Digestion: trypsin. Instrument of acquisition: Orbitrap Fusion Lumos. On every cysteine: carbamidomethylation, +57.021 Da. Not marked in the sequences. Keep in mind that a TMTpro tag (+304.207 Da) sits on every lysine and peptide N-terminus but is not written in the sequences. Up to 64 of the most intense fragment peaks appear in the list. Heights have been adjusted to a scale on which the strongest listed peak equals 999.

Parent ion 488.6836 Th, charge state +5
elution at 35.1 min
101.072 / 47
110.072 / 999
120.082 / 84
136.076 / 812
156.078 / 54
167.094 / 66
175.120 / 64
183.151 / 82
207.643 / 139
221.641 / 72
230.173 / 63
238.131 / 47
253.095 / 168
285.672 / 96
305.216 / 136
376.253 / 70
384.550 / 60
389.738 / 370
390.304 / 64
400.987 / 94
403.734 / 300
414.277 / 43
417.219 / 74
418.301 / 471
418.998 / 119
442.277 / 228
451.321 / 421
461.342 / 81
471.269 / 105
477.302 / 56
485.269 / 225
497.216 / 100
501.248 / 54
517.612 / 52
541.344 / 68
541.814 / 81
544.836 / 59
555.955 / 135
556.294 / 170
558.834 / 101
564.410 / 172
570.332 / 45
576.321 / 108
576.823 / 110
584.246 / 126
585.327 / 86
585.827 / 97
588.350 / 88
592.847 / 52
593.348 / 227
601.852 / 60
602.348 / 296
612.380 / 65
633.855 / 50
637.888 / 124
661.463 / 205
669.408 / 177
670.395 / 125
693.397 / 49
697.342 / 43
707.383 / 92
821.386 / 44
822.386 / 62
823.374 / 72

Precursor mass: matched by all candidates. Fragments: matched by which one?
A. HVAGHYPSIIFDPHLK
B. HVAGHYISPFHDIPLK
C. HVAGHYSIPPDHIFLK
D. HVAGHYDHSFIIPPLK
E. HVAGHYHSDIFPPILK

B, peptide HVAGHYISPFHDIPLK. Series b and y, matched ions: 10 for A, 16 for B, 11 for C, 10 for D and 10 for E.

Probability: 99%
Marked peaks: 451.321 y1; 564.410 y2; 661.463 y3; 442.277 b1; 221.641 b1^2+; 541.344 b2; 612.380 b3; 669.408 b4; 403.734 b5^2+; 485.269 b6^2+; 541.814 b7^2+; 585.327 b8^2+; 633.855 b9^2+; 707.383 b10^2+; 517.612 b11^3+; 555.955 b12^3+; 670.395 y9-H2O^2+; 576.321 b8-H2O^2+; 414.277 a1; 253.095 int. HD; 497.216 int. PFHD; 501.248 int. HYIS; 110.072 imm(H); 120.082 imm(F); 136.076 imm(Y); 305.216 intact tag; 556.294 b12^3+ M+1; 576.823 b8-H2O^2+ M+1; 585.827 b8^2+ M+1